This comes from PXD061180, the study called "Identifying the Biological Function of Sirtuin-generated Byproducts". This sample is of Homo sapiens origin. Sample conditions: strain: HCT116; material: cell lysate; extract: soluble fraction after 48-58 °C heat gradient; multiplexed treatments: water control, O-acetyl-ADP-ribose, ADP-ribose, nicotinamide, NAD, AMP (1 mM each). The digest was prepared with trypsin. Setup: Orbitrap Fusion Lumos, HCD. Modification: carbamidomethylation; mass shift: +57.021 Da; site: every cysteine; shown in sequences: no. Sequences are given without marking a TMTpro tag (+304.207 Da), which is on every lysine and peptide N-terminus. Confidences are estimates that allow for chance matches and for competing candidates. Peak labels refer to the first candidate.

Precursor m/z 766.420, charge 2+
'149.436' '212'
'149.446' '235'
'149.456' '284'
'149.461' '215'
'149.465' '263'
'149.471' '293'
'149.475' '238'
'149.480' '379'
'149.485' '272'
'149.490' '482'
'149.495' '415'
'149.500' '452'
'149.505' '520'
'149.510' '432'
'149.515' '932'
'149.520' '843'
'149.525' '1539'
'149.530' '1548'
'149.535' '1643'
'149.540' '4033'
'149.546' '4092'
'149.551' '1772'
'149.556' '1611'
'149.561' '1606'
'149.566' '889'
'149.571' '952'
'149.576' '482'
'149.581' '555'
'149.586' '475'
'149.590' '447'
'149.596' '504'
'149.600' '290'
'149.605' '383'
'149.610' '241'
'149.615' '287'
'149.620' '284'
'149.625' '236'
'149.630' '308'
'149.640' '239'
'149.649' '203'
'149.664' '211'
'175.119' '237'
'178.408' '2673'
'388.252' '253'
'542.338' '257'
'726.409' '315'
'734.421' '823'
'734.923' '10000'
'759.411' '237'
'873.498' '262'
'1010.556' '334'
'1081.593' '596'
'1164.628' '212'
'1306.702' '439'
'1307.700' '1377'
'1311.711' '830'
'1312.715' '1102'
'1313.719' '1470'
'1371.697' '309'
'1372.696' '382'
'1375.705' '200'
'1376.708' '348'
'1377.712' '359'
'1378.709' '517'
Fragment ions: no ion series assigned
Best match: no peptide assigned
Measured neutral mass: 1530.825 Da